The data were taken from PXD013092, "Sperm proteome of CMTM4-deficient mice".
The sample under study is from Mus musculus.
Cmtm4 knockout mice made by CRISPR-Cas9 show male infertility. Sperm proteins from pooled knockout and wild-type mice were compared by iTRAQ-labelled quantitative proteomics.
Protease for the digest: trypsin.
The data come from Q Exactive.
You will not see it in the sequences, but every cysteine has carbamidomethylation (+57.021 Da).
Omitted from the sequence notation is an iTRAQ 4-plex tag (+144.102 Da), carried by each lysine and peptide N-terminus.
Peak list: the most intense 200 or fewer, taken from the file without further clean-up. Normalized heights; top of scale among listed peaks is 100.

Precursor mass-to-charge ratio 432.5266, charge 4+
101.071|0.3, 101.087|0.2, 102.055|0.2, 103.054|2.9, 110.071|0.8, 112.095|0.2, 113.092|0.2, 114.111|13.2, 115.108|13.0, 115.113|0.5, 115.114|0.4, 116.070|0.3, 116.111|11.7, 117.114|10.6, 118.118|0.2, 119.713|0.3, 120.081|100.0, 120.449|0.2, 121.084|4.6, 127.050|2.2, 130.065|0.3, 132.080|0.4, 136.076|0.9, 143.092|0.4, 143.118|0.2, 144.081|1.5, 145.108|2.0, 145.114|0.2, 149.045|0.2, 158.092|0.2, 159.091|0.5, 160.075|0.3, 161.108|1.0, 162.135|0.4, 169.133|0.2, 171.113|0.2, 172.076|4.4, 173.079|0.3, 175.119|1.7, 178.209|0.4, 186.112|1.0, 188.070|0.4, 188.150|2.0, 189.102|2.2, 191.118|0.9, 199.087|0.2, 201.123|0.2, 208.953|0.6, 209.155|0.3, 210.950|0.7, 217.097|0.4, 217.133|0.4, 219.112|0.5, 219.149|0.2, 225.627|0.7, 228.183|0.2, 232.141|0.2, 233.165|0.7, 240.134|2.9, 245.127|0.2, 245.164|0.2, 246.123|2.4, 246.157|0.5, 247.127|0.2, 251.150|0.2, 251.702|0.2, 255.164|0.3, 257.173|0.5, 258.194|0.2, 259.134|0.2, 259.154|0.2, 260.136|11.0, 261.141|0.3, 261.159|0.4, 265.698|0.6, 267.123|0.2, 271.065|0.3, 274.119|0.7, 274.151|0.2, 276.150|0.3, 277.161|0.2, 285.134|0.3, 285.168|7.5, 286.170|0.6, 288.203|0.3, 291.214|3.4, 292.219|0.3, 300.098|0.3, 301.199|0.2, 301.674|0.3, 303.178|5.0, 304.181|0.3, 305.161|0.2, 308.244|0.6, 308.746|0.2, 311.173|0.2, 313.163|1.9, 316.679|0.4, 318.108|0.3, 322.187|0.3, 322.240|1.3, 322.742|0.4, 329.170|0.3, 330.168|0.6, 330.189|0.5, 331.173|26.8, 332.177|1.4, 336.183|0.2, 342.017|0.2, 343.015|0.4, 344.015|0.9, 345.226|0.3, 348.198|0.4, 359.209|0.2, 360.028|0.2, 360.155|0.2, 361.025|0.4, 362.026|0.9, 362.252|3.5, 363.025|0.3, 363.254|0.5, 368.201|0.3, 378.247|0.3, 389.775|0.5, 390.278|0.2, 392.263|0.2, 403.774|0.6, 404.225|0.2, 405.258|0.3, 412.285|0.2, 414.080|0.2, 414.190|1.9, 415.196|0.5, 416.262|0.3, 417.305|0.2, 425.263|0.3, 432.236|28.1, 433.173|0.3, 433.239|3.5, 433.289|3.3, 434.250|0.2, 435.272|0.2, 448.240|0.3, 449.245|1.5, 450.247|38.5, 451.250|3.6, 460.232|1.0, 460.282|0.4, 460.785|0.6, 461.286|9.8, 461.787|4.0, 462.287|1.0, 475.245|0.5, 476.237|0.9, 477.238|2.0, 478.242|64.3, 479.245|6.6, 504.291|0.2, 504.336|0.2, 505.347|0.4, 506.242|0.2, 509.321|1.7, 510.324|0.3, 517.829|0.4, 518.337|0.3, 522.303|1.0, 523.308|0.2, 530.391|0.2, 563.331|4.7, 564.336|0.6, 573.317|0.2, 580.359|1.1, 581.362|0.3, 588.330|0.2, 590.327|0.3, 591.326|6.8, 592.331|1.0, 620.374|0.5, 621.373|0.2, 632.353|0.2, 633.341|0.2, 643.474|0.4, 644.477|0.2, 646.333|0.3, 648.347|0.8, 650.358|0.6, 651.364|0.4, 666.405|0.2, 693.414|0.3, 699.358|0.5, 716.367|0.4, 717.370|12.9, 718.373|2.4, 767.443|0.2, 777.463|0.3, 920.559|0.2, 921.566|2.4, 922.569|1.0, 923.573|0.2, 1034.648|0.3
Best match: KILYDILAFAK, probability 98%
Molecular formula: C76[13C]9H139N16[15N]3O18
Theoretical neutral mass: 1726.0758 Da
Error: +0.8 ppm
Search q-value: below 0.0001
From protein: DnaJ homolog subfamily C member 10 (Dnajc10, Q9DC23)
Location: 438-448
Organism: Mus musculus
Labelled peaks: 114.11 -> reporter ion, 115.11 -> reporter ion, 115.11 -> reporter ion, 115.11 -> reporter ion, 116.11 -> reporter ion, 117.11 -> reporter ion, 118.12 -> reporter ion 13C, 120.08 -> imm F, 121.08 -> imm F 13C, 136.08 -> imm Y, 145.11 -> intact tag, 209.16 -> b1^2, 255.16 -> y3^2, 265.70 -> b2^2, 291.21 -> y1, 292.22 -> y1 13C, 322.24 -> b3^2, 322.74 -> b3^2 13C, 345.23 -> y2-NH3, 362.25 -> y2, 363.25 -> y2 13C, 403.77 -> b4^2, 417.31 -> b1, 461.29 -> b5^2, 461.79 -> b5^2 13C, 462.29 -> b5^2 13C2, 509.32 -> y3, 510.32 -> y3 13C, 517.83 -> b6^2, 530.39 -> b2, 563.33 -> y4-NH3, 564.34 -> y4-NH3 13C, 580.36 -> y4, 581.36 -> y4 13C, 643.47 -> b3, 644.48 -> b3 13C, 921.57 -> b5, 922.57 -> b5 13C, 923.57 -> b5 13C2, 1034.65 -> b6